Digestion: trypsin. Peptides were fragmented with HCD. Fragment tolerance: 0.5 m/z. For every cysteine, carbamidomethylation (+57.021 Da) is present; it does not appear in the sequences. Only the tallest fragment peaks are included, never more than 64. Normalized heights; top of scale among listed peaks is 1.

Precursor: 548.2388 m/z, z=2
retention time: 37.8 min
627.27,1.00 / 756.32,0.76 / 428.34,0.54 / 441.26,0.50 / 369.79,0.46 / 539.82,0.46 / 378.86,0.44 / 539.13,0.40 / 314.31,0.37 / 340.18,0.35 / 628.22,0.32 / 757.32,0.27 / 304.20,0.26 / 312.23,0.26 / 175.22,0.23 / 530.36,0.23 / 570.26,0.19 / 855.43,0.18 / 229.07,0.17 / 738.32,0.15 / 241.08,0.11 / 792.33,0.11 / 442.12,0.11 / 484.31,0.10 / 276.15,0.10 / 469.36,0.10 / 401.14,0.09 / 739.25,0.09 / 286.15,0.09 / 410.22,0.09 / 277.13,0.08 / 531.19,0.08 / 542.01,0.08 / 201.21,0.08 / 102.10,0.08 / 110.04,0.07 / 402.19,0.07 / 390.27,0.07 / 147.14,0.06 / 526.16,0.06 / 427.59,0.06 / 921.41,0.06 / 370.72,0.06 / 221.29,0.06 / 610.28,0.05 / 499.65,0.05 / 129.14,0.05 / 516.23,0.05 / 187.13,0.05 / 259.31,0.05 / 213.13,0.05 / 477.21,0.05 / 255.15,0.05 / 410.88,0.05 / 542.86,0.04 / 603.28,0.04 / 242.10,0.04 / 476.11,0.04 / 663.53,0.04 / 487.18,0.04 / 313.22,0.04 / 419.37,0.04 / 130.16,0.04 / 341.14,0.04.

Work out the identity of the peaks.
175.22: y1
304.20: y2
441.26: y3
570.26: y4
627.27: y5
314.31: y5²⁺
756.32: y6
378.86: y6²⁺
855.43: y7
428.34: y7²⁺
241.08: b2
340.18: b3
469.36: b4
526.16: b5
792.33: b7
921.41: b8
610.28: y5-NH3
738.32: y6-H2O
213.13: a2
312.23: a3
539.13: prec-H2O²⁺
110.04: Imm-H
442.12: y3+i
628.22: y5+i
739.25: y6-H2O+i
757.32: y6+i

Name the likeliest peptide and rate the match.
(pyro)-QEVEGEHER, probability 99%

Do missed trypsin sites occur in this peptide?
No, none.

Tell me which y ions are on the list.
y1, y2, y3, y4, y5, y6 and y7.

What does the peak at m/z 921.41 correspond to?
m/z 921.41 represents b8, namely the first 8 residues (QEVEGEHE), charge 1+.